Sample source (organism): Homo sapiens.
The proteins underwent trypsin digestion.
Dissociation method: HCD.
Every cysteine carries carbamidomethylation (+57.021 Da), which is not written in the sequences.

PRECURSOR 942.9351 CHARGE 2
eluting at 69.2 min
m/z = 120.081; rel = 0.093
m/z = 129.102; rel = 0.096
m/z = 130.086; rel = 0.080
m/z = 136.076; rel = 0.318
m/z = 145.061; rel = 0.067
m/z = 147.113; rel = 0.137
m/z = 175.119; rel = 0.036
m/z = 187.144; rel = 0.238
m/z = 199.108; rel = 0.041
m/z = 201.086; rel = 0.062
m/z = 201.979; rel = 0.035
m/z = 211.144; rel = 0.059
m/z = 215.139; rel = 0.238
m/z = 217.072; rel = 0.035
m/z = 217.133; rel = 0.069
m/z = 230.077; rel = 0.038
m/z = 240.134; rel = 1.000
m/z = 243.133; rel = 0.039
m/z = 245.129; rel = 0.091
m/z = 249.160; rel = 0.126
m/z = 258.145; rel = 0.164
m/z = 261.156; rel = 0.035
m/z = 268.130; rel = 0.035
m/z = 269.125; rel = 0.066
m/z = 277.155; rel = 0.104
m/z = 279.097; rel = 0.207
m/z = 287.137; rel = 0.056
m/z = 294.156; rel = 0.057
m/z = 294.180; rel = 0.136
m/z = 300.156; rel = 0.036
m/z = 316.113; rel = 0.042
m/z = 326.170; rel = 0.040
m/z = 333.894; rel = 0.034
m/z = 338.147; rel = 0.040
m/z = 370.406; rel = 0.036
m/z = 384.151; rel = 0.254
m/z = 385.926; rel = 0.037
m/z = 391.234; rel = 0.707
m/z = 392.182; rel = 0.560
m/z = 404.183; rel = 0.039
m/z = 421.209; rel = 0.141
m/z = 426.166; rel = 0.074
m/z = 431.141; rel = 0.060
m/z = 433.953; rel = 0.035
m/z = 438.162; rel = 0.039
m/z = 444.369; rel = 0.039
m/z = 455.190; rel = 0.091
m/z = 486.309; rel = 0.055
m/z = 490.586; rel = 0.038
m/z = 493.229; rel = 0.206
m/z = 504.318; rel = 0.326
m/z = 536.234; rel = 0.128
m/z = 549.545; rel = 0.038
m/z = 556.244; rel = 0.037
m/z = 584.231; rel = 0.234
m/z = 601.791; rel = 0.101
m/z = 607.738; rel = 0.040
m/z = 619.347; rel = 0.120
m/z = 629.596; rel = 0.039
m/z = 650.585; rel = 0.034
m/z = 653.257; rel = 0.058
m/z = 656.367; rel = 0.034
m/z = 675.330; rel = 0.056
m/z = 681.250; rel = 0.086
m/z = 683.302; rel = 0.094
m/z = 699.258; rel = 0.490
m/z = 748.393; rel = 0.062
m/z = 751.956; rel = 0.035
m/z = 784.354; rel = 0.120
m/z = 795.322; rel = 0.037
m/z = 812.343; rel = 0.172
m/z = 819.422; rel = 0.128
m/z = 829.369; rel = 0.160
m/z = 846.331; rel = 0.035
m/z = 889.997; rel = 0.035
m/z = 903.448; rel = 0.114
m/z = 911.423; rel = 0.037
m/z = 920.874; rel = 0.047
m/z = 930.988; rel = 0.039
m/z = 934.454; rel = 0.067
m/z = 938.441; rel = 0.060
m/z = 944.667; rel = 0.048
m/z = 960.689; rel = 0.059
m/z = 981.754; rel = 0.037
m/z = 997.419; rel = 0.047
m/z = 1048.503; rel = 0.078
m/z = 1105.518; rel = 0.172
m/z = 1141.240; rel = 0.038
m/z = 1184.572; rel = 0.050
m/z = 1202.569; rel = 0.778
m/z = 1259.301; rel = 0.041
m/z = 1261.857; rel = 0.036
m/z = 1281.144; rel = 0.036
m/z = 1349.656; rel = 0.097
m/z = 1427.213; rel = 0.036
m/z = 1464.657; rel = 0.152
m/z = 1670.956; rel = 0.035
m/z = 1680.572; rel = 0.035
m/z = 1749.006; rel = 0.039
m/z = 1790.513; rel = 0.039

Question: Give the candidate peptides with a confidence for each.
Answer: [Carbamyl]-TLYDFPGNDAEDLPFK (0.99)

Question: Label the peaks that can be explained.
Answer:
b2-H2O: 240.134
y11: 1202.569
y3: 391.234
int LYD: 392.182
y4: 504.318
Imm-Y: 136.076
int PGND: 384.151
int PGNDAE: 584.231
int YD: 279.097
y10: 1105.518
b2: 258.145
y13: 1464.657
b3: 421.209
y1: 147.113
y2: 294.180
b4: 536.234
y7: 819.422
y5: 619.347
y2-NH3: 277.155
y11^2: 601.791
y12: 1349.656
y1-H2O: 129.102
b5: 683.302
Imm-F: 120.081
int FP: 245.129
int PGNDA: 455.190
y1-NH3: 130.086
y9: 1048.503
int YDF: 426.166
int FP-CO: 217.133
y8: 934.454
b1: 145.061
int PGN: 269.125
int AE: 201.086
y6: 748.393
int DAED: 431.141
int LP: 211.144
y12^2: 675.330
y4-H2O: 486.309
y11-H2O: 1184.572
int DAE: 316.113
int DLP: 326.170
int ND: 230.077

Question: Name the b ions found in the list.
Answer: b1, b2, b3, b4 and b5.

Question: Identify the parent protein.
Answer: Crk-like protein (CRKL, P46109), residues 130 to 145.

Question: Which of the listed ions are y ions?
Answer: y1, y2, y3, y4, y5, y6, y7, y8, y9, y10, y11, y12 and y13.